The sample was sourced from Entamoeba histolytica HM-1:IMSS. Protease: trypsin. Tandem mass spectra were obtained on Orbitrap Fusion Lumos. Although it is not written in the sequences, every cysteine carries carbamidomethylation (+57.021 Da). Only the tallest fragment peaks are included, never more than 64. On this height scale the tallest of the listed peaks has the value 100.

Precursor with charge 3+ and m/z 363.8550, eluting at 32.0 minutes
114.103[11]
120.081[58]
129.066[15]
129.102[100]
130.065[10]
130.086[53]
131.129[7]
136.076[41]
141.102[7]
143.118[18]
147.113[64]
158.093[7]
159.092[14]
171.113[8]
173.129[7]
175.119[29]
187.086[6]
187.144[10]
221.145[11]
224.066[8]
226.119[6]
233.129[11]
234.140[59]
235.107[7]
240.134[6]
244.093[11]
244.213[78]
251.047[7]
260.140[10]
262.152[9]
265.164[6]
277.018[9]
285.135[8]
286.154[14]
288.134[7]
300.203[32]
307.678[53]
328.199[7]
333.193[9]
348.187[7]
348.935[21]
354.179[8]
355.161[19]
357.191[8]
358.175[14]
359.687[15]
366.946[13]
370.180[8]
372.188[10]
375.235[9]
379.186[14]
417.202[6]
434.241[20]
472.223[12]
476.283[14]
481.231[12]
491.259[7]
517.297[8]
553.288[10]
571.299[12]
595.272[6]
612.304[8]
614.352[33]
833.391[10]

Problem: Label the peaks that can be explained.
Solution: 129.102 is y1-H2O, 147.113 is y1, 120.081 is b3-H2O^2, 130.086 is y1-NH3, 434.241 is y3, 355.161 is b4-NH3, 359.687 is y5^2, 358.175 is prec-NH3^3, 159.092 is imm(W), 286.154 is y4^2, 379.186 is b7^2, 481.231 is y8^2, 472.223 is b8^2, 571.299 is y4, 244.093 is internal GAD, 553.288 is y4-H2O, 833.391 is y6, 372.188 is b4, 333.193 is y2, 370.180 is b7-H2O^2, 354.179 is b4-H2O, 417.202 is y6^2, 240.134 is b3-NH3

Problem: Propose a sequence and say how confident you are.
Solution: KGADFHTWK
Assignment confidence: 99%

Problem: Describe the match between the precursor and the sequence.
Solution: m/z calculated: 363.8541. Resulting error: +2.6 ppm.

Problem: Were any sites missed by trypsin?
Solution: Uncut after K1; total 1.

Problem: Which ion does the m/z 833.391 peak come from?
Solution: m/z 833.391, ion y6, the last 6 residues (DFHTWK), charge 1+.

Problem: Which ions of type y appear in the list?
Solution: y1, y2, y3, y4, y5, y6 and y8.